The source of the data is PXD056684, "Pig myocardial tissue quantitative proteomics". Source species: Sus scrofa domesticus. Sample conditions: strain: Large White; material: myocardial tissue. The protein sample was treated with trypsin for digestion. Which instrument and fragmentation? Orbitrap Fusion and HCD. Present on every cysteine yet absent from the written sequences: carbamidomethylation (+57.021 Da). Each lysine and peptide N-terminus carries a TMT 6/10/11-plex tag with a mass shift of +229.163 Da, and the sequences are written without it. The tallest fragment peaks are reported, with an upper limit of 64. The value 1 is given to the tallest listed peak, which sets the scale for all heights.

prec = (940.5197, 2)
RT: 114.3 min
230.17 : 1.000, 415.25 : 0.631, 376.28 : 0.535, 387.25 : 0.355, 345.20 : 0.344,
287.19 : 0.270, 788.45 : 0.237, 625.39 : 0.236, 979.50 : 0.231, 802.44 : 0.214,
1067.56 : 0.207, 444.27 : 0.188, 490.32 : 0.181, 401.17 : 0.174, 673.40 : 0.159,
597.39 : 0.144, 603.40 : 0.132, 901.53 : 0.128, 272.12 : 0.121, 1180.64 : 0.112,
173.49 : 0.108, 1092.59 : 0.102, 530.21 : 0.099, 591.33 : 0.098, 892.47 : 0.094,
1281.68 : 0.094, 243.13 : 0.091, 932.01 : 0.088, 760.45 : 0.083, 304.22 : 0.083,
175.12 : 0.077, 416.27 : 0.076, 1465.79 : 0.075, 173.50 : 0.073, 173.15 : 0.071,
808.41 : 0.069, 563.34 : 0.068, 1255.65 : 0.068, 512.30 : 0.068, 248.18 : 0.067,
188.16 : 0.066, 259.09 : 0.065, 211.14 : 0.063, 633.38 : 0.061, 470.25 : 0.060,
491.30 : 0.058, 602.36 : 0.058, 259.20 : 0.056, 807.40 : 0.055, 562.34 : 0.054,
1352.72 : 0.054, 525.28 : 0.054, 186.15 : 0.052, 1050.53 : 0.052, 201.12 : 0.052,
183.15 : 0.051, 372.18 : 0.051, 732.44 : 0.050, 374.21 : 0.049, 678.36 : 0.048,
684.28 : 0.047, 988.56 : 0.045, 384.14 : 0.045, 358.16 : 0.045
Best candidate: GQPLYLSCELNK - 0.99
Mods: only the fixed ones; Molecular formula: C78[13C]8H140N18[15N]2O24S; Monoisotopic mass: 1879.0279 Da; Intensity explained: 60%; Bond coverage: 11 of 11; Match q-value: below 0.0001
Ions assigned:
230.17 : 1.000 tag ion, 415.25 : 0.631 b2, 376.28 : 0.535 y1, 387.25 : 0.355 a2, 345.20 : 0.344 ?,
287.19 : 0.270 b1, 788.45 : 0.237 b5, 625.39 : 0.236 b4, 979.50 : 0.231 y6, 802.44 : 0.214 ?,
1067.56 : 0.207 ?, 444.27 : 0.188 ?, 490.32 : 0.181 y2, 401.17 : 0.174 ?, 673.40 : 0.159 ?,
597.39 : 0.144 a4, 603.40 : 0.132 y3, 901.53 : 0.128 b6, 272.12 : 0.121 ?, 1180.64 : 0.112 ?,
173.49 : 0.108 ?, 1092.59 : 0.102 y7, 530.21 : 0.099 ?, 591.33 : 0.098 ?, 892.47 : 0.094 y5,
1281.68 : 0.094 ?, 243.13 : 0.091 internal EL, 932.01 : 0.088 precursor-17(2+), 760.45 : 0.083 a5, 304.22 : 0.083 ?,
175.12 : 0.077 ?, 416.27 : 0.076 ?, 1465.79 : 0.075 y10, 173.50 : 0.073 ?, 173.15 : 0.071 ?,
808.41 : 0.069 ?, 563.34 : 0.068 ?, 1255.65 : 0.068 y8, 512.30 : 0.068 b3, 248.18 : 0.067 ?,
188.16 : 0.066 ?, 259.09 : 0.065 ?, 211.14 : 0.063 internal PL, 633.38 : 0.061 ?, 470.25 : 0.060 ?,
491.30 : 0.058 ?, 602.36 : 0.058 ?, 259.20 : 0.056 a1, 807.40 : 0.055 ?, 562.34 : 0.054 ?,
1352.72 : 0.054 ?, 525.28 : 0.054 ?, 186.15 : 0.052 ?, 1050.53 : 0.052 ?, 201.12 : 0.052 internal LS,
183.15 : 0.051 internal PL-28, 372.18 : 0.051 ?, 732.44 : 0.050 y4, 374.21 : 0.049 internal PLY, 678.36 : 0.048 ?,
684.28 : 0.047 ?, 988.56 : 0.045 b7, 384.14 : 0.045 ?, 358.16 : 0.045 ?